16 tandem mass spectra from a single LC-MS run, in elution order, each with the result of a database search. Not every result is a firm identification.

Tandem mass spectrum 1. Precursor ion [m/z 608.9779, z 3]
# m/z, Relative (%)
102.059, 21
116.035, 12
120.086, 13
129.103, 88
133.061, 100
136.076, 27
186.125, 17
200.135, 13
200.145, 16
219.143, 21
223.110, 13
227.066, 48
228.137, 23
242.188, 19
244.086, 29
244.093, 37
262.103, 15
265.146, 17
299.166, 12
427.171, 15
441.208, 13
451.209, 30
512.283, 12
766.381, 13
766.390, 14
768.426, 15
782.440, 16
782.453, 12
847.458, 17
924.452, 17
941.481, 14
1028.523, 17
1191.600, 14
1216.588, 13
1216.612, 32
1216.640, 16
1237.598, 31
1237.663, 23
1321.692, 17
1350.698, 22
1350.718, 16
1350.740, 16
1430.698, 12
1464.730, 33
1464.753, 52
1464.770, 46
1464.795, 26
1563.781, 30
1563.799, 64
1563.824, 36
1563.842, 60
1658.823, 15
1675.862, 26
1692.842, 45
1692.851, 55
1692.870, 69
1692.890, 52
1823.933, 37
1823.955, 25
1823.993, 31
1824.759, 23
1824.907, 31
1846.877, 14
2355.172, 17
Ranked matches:
- IKFM[Oxidation]ETSAKANINVEN: high, 90%
Modifications: oxidation on M4 | Protein: Ras-related protein Rab-8A (RAB8A, P61006)
Labelled peaks:
116.035	y1-17
133.061	y1
186.125	b3-18^2
242.188	b2
244.093	y2-18
262.103	y2
766.381	b6
924.452	b8
1350.718	b12
1464.753	b13
1563.824	b14
1692.870	b15

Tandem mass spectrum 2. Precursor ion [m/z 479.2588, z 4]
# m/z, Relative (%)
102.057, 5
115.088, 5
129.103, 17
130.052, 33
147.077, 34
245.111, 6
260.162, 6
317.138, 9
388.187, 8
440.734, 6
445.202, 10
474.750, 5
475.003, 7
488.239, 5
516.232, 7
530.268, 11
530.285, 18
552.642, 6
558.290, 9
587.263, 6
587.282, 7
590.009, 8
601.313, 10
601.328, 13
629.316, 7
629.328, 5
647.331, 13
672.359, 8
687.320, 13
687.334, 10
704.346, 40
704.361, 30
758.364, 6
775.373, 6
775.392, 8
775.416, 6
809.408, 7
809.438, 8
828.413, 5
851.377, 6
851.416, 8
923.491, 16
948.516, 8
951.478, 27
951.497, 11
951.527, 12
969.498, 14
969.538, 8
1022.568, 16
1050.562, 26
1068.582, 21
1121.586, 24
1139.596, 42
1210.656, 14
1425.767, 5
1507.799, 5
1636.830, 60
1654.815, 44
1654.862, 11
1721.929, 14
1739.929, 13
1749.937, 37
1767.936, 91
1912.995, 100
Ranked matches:
- EGKENIRAAVAAGCRQIQ: high, 90%
Modifications: none | Protein: Cytosol aminopeptidase (LAP3, P28838)
Labelled peaks:
130.052	y1-17
147.077	y1
260.162	y2
317.138	GCR internal
440.734	b8-18^2
445.202	GCRQ internal
474.750	precursor-18^4
475.003	precursor-17^4
647.331	y5
687.320	y6-17
704.346	y6
758.364	y7-17
775.392	y7
809.438	b7-18
951.497	b9-18
969.498	b9
1050.562	b10-18
1068.582	b10
1210.656	b12
1636.830	b16-18
1654.862	b16
1739.929	a17
1749.937	b17-18
1767.936	b17

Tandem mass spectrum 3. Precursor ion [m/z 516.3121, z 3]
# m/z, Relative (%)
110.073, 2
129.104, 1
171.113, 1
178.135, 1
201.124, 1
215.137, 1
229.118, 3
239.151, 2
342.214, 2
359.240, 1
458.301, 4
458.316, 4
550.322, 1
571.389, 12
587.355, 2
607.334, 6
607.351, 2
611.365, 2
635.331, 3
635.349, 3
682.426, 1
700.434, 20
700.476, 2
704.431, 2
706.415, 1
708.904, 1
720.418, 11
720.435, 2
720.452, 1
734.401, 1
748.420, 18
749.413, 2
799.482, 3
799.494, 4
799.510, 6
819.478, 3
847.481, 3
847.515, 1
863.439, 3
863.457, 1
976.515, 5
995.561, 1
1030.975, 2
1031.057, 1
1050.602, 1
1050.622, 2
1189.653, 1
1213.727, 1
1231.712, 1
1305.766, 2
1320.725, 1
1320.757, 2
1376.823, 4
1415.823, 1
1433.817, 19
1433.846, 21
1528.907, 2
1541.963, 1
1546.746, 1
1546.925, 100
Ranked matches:
- IGAVRGGHVEIVRAL: very high, 99%
Modifications: none | Protein: Kinase D-interacting substrate of 220 kDa (KIDINS220, Q9ULH0)
Labelled peaks:
110.073	imm(H)
171.113	b2
342.214	y3-17
359.240	y3
458.316	y4
571.389	y5
611.365	b7
682.426	y6-18
700.434	y6
708.904	y14-17^2
748.420	b8
799.510	y7
847.481	b9
976.515	b10
1050.602	y10
1305.766	y12
1376.823	y13
1415.823	b14
1433.846	y14
1546.925	precursor

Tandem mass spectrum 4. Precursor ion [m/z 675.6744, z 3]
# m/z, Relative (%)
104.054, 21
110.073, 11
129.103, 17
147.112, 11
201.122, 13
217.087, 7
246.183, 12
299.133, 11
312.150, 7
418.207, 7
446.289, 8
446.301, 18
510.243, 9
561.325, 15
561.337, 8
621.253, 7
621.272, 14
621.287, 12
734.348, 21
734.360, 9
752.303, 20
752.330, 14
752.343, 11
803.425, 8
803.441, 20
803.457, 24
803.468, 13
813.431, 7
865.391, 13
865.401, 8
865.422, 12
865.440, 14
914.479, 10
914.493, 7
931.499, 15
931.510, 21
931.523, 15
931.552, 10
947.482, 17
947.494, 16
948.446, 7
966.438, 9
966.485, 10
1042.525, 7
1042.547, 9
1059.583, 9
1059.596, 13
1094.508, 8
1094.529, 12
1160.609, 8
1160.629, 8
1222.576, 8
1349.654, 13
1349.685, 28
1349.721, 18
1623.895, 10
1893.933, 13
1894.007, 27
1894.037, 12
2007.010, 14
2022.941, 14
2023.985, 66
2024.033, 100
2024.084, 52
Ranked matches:
- M[Oxidation]PGQHGQITQQELDTVVK: moderate, 80%
- MP[Oxidation]GQHGQITQQELDTVVK: very low, 15%
Protein: Protein ERGIC-53 (LMAN1, P49257)
Labelled peaks, taking the likeliest candidate:
104.054	imm(M)
110.073	imm(H)
129.103	y1-18
147.112	y1
246.183	y2
446.301	y4
561.325	y5
752.303	b7
803.457	y7
865.401	b8
914.479	y8-17
931.510	y8
948.446	b9-18
966.438	b9
1042.547	y9-17
1059.583	y9
1094.508	b10
1160.609	y10
1222.576	b11

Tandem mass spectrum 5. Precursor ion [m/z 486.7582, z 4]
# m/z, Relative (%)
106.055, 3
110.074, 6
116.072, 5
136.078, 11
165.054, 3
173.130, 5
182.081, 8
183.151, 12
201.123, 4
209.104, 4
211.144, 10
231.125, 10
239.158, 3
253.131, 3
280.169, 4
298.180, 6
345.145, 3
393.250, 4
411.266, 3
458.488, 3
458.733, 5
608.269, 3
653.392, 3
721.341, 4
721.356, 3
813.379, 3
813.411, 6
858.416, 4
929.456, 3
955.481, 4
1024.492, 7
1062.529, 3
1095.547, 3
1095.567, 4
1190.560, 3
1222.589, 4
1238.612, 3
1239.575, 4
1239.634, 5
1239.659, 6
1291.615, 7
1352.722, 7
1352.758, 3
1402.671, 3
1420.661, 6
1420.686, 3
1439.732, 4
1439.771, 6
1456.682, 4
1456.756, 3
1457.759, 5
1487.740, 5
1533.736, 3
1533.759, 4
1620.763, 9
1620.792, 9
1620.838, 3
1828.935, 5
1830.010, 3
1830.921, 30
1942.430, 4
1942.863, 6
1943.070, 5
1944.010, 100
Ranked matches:
- IPISLETQAHIQECKHP: very high, 99%
Modifications: none | Protein: Mucolipin-1 (MCOLN1, Q9GZU1)
Labelled peaks:
110.074	imm(H)
116.072	y1
183.151	a2
211.144	b2
253.131	y2
280.169	PIS-18 internal
298.180	PIS internal
393.250	b4-18
411.266	b4
458.488	y16^4
653.392	b6
858.416	y15-18^2
1062.529	y9
1190.560	y10
1291.615	y11
1402.671	y12-18
1420.661	y12
1533.759	y13
1620.792	y14
1828.935	b16
1830.921	y16
1944.010	precursor

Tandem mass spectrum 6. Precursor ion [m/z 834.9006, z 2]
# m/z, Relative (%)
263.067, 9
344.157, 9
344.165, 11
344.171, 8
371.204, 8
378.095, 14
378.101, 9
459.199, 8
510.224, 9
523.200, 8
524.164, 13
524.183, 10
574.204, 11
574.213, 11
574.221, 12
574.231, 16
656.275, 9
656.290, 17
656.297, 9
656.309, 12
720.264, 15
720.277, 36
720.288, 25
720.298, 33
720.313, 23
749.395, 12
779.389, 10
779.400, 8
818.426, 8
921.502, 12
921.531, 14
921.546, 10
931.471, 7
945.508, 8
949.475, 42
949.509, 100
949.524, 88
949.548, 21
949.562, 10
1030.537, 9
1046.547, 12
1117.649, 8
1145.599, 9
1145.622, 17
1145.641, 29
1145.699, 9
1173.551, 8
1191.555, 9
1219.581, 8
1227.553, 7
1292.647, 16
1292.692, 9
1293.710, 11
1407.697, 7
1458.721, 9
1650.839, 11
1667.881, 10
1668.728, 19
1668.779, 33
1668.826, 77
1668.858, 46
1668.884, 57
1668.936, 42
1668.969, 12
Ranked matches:
- VTIQEAHGLPVM[Oxidation]DDQ: very high, 99%
Modifications: oxidation on M12 | Protein: Synaptotagmin-11 (SYT11, Q9BT88)
Labelled peaks:
524.164	y4
656.290	y6-64
720.288	y6
779.400	b7
818.426	b8-18
949.509	b9
1046.547	b10
1145.622	b11
1227.553	y11
1292.647	b12
1407.697	b13
1458.721	b14-64
1668.779	precursor

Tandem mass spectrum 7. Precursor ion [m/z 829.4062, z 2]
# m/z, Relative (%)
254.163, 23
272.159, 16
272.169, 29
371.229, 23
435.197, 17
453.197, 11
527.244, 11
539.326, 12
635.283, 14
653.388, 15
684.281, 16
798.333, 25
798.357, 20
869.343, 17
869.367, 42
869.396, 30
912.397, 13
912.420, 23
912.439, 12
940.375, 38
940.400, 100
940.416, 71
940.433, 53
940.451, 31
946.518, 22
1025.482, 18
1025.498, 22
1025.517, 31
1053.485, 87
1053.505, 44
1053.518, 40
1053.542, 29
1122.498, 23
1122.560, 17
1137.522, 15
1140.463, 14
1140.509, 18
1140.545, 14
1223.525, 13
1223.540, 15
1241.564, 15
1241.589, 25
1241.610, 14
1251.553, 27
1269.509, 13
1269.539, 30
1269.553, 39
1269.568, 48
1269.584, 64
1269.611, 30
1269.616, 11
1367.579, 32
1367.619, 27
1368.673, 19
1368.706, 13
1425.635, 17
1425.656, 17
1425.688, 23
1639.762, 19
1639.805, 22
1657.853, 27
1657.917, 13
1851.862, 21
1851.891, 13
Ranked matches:
- RPGEEDNAAISEVGTI: very high, 99%
Modifications: none | Protein: Bone morphogenetic protein receptor type-2 (BMPR2, Q13873)
Labelled peaks:
254.163	b2
272.159	y3-18
371.229	y4-18
435.197	b8^2
527.244	b10^2
635.283	b12^2
798.333	b7
869.367	b8
912.420	a9
940.416	b9
1025.498	a10
1053.505	b10
1122.498	b11-18
1140.545	b11
1251.553	b12-18
1269.568	b12
1425.656	b14

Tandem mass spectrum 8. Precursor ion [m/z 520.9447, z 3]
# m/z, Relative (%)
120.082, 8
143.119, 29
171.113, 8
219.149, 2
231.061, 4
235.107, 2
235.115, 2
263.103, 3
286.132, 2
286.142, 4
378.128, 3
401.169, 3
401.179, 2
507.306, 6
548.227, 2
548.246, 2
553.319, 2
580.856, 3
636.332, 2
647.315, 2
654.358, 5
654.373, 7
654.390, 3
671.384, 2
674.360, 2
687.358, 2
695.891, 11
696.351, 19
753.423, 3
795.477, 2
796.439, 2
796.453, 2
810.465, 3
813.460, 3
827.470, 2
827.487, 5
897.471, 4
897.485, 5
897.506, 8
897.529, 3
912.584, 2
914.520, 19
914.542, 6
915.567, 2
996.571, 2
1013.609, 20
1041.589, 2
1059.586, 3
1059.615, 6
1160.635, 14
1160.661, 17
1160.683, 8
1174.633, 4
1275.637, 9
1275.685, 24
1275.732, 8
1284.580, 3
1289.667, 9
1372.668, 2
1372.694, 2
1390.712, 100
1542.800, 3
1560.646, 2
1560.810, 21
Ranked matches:
- GIDDFVSGVPRAART: very high, 99%
Modifications: none | Protein: Integrin alpha-V (ITGAV, P06756)
Labelled peaks:
120.082	imm(F)
143.119	a2
171.113	b2
231.061	DD internal
235.107	DF-28 internal
263.103	DF internal
286.142	b3
378.128	DDF internal
401.169	b4
507.306	y10^2
548.227	b5
647.315	b6
654.373	y6-17
810.465	y8-17
827.487	y8
897.485	y9-17
914.520	y9
996.571	y10-17
1160.661	y11
1275.685	y12
1372.694	y13-18
1390.712	y13
1560.810	precursor

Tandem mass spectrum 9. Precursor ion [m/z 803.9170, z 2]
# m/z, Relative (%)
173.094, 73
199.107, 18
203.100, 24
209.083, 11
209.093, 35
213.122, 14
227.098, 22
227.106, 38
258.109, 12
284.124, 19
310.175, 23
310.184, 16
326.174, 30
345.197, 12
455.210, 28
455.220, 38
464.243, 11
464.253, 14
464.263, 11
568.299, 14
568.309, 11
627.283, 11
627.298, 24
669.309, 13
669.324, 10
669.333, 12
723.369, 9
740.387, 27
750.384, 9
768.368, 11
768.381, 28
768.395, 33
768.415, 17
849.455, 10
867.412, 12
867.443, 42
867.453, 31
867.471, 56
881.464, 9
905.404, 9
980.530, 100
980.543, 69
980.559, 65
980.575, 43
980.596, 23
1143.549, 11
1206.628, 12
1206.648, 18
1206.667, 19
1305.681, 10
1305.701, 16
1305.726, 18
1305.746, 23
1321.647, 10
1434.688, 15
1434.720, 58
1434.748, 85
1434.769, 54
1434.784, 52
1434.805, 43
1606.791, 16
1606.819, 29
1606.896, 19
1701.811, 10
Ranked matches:
- GPKEGEAVVLPEVEPG: high, 90%
Modifications: none | Protein: Syndecan-1 (SDC1, P18827)
Labelled peaks:
173.094	y2
258.109	GEA internal
284.124	y3-18
326.174	PEV internal
627.298	y6
669.324	b7
740.387	y7
750.384	b8-18
768.395	b8
849.455	b9-18
867.453	b9
980.543	b10
1206.628	b12
1305.701	b13
1434.748	b14

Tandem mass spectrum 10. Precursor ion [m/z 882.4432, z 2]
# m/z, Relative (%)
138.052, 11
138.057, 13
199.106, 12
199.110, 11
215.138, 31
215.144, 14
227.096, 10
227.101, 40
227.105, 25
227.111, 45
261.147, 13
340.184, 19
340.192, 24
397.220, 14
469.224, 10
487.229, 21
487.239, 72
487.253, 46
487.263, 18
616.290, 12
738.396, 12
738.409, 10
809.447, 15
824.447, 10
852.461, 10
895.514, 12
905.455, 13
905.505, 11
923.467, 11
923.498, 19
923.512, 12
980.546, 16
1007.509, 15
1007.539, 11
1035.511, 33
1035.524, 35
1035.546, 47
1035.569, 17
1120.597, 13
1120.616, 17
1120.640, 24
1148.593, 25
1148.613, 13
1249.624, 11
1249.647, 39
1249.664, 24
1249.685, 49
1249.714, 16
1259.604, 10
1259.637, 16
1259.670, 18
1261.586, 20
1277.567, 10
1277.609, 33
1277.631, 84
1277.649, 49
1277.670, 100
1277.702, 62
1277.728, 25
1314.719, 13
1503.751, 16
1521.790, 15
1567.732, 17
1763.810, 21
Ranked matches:
- ELPEGRGLAGPAEPELE: high, 90%
Modifications: none | Protein: Tumor necrosis factor receptor superfamily member 8 (TNFRSF8, P28908)
Labelled peaks:
215.138	a2
261.147	y2
340.184	b3
469.224	b4
487.239	y4
616.290	y5
852.461	b8
923.498	b9
1007.509	y10-18
1120.616	a12
1148.613	b12
1249.664	a13
1259.637	b13-18
1277.649	b13
1503.751	b15

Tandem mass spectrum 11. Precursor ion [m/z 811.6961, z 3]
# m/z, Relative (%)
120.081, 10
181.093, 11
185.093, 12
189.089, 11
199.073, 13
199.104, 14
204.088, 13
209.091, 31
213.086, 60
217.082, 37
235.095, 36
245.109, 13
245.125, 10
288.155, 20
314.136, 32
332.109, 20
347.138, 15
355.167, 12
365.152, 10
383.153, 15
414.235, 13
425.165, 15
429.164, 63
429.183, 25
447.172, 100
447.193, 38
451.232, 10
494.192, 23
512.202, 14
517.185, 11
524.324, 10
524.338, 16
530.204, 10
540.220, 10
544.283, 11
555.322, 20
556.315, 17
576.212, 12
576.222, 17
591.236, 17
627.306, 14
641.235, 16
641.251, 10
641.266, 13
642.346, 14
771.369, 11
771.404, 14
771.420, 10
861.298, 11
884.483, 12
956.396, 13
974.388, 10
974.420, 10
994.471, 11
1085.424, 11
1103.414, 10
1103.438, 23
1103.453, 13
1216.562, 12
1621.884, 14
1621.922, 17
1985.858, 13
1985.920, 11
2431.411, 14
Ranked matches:
- EPSSEESDLEIDKEGVIEPDTD: high, 90%
Modifications: none
Labelled peaks:
185.093	PS internal
199.104	a2
209.091	b2-18
213.086	PD internal
217.082	y2-18
235.095	y2
314.136	b3
332.109	y3-18
383.153	b4-18
414.235	KEGV internal
429.164	y4-18
447.172	y4
512.202	b5-18
530.204	b5
576.212	y5
641.235	b6-18
861.298	b8
956.396	b9-18
974.388	b9
974.420	y9
1085.424	b10-18
1103.438	b10

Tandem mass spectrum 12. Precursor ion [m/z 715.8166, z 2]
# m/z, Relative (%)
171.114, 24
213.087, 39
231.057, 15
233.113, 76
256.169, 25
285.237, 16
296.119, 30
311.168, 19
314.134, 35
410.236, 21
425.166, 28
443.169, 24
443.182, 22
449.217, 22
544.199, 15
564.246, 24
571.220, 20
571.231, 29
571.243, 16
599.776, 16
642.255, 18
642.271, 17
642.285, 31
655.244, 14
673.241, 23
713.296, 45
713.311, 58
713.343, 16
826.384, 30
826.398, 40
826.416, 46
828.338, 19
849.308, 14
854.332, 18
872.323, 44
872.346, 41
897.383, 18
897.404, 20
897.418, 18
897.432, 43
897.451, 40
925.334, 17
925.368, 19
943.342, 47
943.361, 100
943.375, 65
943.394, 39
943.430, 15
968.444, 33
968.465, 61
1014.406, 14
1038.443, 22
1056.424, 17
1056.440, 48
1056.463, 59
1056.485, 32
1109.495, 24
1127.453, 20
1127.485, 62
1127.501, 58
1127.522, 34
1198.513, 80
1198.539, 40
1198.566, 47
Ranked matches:
- DDPDTEQAALAAVD: very high, 99%
Modifications: none | Protein: Alpha-2-HS-glycoprotein (AHSG, P12763)
Labelled peaks:
231.057	b2
233.113	y2
314.134	PDT internal
544.199	b5
571.231	PDTEQ internal
642.271	PDTEQA internal
673.241	b6
854.332	b8-18
872.323	b8
925.368	b9-18
943.361	b9
1038.443	b10-18
1056.440	b10
1109.495	b11-18
1127.485	b11
1198.513	b12

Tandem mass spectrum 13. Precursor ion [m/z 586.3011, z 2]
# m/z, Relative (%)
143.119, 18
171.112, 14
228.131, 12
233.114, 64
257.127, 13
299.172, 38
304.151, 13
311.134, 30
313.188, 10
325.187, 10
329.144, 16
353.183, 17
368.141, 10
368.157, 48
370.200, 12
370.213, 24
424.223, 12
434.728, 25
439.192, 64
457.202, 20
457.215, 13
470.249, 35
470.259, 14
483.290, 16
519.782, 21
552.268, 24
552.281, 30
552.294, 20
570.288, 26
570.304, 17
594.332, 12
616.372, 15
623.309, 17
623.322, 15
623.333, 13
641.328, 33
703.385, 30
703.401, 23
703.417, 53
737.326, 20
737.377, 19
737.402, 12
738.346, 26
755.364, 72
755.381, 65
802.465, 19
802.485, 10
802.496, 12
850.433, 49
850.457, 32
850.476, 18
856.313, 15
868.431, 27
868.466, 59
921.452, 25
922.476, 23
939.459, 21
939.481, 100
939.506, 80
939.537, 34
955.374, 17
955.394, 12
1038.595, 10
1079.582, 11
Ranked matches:
- EAQGALANIAVD: very high, 99%
Modifications: none | Protein: HLA class II histocompatibility antigen, DR alpha chain (HLA-DRA, P01903)
Labelled peaks:
143.119	AV-28 internal
171.112	AV internal
233.114	y2
299.172	LAN internal
304.151	y3
311.134	b3-18
313.188	GALA internal
329.144	b3
368.157	b4-18
439.192	b5-18
457.202	b5
552.281	b6-18
570.288	b6
623.309	b7-18
641.328	b7
738.346	b8-17
755.364	b8
850.433	b9-18
868.466	b9
922.476	b10-17
939.481	b10

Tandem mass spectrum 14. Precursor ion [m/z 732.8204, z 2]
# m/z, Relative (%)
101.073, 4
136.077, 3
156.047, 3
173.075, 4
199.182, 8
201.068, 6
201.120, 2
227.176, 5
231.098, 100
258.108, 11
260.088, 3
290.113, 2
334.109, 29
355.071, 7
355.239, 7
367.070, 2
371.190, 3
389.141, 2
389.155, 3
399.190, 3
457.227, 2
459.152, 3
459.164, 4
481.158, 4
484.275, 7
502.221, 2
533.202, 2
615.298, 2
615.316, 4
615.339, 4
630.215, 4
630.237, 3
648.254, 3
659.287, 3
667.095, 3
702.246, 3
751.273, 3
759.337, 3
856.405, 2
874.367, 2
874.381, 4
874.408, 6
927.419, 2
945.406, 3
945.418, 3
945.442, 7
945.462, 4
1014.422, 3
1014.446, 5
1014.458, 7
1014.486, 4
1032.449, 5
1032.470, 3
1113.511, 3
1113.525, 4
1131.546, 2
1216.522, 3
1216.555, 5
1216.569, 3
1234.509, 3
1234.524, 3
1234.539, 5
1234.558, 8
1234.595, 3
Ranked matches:
- LIQEMSGDASVCPD: very high, 99%
Modifications: none | Protein: Semaphorin-4D (SEMA4D, Q92854)
Labelled peaks:
173.075	CP-28 internal
199.182	a2
201.068	CP internal
227.176	b2
231.098	y2
258.108	QE internal
260.088	SGD internal
334.109	y3
355.239	b3
484.275	b4
615.316	b5
874.408	b8
927.419	b9-18
945.442	b9
1014.458	b10-18
1032.470	b10
1113.525	b11-18
1131.546	b11
1216.522	b12-18
1234.539	b12

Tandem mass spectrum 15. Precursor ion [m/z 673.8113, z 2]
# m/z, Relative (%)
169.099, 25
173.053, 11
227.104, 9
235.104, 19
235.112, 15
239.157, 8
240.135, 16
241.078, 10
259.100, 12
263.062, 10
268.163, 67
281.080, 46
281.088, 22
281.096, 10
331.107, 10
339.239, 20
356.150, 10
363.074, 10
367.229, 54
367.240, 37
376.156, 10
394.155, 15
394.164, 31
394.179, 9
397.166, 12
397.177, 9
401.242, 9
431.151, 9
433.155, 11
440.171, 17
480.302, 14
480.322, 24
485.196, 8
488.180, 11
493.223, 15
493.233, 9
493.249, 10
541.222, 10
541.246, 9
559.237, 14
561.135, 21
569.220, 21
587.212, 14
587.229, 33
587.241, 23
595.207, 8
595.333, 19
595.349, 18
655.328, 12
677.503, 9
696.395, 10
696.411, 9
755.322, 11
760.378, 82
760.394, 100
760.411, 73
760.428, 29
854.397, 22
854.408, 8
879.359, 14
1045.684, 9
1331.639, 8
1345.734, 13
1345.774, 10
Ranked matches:
- GDEEGVPAVVIDM[Oxidation]: very high, 99%
Modifications: oxidation on M13 | Protein: Plastin-2 (LCP1, P13796)
Labelled peaks:
173.053	b2
268.163	VPA internal
281.080	y2
376.156	y3-18
394.164	y3
493.233	y4
559.237	a6
569.220	b6-18
587.229	b6
595.349	PAVVID internal
696.395	y7-64
755.322	b8
760.394	y7
854.397	b9

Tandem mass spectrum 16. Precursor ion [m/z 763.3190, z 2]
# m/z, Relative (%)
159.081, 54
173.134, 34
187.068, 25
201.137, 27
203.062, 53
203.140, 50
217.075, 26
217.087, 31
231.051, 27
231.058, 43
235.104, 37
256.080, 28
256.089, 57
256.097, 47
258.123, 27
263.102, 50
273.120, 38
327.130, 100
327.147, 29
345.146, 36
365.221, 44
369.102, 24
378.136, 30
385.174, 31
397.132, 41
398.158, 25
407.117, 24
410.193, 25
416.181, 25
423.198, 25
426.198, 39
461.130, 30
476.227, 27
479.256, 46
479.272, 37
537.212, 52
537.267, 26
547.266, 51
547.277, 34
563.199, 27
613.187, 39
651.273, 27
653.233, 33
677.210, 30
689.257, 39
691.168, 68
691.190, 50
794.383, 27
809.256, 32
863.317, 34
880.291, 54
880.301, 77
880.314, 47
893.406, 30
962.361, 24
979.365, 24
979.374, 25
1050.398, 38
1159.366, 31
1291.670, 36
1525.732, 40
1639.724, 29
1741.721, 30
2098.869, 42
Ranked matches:
- DDDFDSNAVAGESAL: high, 90%
Modifications: none | Protein: Importin-5 (IPO5, O00410)
Labelled peaks:
203.140	y2
231.058	b2
476.227	y5
547.277	y6
677.210	b6-18
809.256	b7
880.291	b8
979.365	b9
1050.398	b10

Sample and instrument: The sample was sourced from Homo sapiens. Sample details: run type: fraction series; strain: IHW09090; material: HLA-homozygous B lymphoblastoid cells; medium: RPMI with 15% fetal bovine serum and sodium pyruvate; extract: HLA-DQ-bound peptides (SPVL3 antibody affinity eluate); fraction: RP-HPLC fraction 20. No protease was added before measurement. Tandem mass spectra were obtained on TripleTOF 5600.